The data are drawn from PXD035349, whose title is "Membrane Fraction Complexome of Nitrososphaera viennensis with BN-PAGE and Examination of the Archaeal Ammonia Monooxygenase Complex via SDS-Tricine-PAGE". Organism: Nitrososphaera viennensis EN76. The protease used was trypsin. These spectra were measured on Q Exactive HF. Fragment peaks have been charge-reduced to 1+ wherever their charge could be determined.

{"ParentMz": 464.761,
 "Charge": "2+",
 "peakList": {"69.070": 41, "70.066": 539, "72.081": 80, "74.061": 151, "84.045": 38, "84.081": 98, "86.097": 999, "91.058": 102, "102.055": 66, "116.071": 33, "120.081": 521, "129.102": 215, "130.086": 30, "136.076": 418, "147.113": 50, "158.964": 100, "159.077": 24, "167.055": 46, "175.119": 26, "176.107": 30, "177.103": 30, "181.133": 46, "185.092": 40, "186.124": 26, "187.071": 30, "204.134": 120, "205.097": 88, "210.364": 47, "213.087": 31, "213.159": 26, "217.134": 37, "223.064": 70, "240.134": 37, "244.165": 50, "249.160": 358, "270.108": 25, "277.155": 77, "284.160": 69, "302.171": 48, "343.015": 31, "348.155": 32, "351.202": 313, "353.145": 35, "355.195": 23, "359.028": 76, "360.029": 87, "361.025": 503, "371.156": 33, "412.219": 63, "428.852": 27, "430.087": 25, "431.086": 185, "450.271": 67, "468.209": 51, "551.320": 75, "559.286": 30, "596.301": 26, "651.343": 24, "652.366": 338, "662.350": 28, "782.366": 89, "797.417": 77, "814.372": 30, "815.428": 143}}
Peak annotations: 147.11: y1, 204.13: y2, 351.20: y3, 450.27: y4, 551.32: y5, 652.37: y6, 815.43: y7, 277.16: b2, 129.10: y1-H2O, 130.09: y1-NH3, 186.12: y2-H2O, 797.42: y7-H2O, 249.16: a2, 177.10: int(FG-CO), 205.10: int(FG), 284.16: int(TTV-H2O), 302.17: int(TTV), 72.08: Imm-V, 74.06: Imm-T, 84.08: Imm-K-NH3, 86.10: Imm-L/I, 120.08: Imm-F, 136.08: Imm-Y
Sequence: IYTTVFGK - secure
PTMs: none
Theoretical neutral mass: 927.5066 Da
Matched intensity: 60%
Cleavages seen: 7 of 7
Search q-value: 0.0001
Protein: Putative chlorite dismutase (NVIE_029620, A0A060HQ41)
Species: Nitrososphaera viennensis
Residues whose order the peaks leave open: none